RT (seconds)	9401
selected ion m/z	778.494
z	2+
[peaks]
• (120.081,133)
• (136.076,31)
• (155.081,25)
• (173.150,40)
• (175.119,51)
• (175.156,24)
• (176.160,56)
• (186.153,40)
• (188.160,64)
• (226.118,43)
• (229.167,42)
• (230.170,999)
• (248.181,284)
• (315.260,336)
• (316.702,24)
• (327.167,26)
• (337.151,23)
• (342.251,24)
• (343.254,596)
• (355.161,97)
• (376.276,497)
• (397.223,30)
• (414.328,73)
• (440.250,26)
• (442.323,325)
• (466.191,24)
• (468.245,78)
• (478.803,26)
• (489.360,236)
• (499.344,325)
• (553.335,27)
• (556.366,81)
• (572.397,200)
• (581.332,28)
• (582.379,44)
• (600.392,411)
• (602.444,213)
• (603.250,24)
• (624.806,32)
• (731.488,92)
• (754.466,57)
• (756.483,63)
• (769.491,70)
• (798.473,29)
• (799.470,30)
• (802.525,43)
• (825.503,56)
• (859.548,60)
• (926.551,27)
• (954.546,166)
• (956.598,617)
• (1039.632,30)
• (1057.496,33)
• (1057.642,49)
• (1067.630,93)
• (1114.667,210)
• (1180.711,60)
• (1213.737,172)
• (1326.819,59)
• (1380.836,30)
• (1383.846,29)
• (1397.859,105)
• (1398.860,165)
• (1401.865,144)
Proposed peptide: [TMT6plex]-LVGTPGAELLK[TMT6plex]
Chance of being right: 0.99
Mods: a TMT 6/10/11-plex tag on the N-terminus and a TMT 6/10/11-plex tag on K11
Share of listed intensity explained: 78%
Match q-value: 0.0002
Observed mass: 1554.973 Da
Assigned peaks: 155.081 (internal PG), 226.118 (internal PGA), 230.170 (intact tag), 315.260 (a1), 327.167 (internal TPGA), 343.254 (b1), 355.161 (internal PGAE), 376.276 (y1), 414.328 (a2), 442.323 (b2), 468.245 (internal PGAEL), 478.803 (y7^2+), 489.360 (y2), 499.344 (b3), 572.397 (a4), 581.332 (internal PGAELL), 582.379 (b4-18), 600.392 (b4), 602.444 (y3), 731.488 (y4), 754.466 (b6), 769.491 (p-18^2+), 802.525 (y5), 825.503 (b7), 859.548 (y6), 926.551 (a8), 954.546 (b8), 956.598 (y7), 1039.632 (y8-18), 1057.642 (y8), 1067.630 (b9), 1114.667 (y9), 1180.711 (b10), 1213.737 (y10)

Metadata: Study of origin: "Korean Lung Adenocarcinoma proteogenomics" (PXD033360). Sample: Homo sapiens. Recorded for this sample: material: lung tissue; clinical group: never-smoker lung adenocarcinoma without EGFR or ALK alteration; extract: tryptic peptides, high-pH reversed-phase fraction, global proteome; fraction: 17. Digestion enzyme: trypsin. The instrument was Q Exactive, and the fragmentation method was HCD.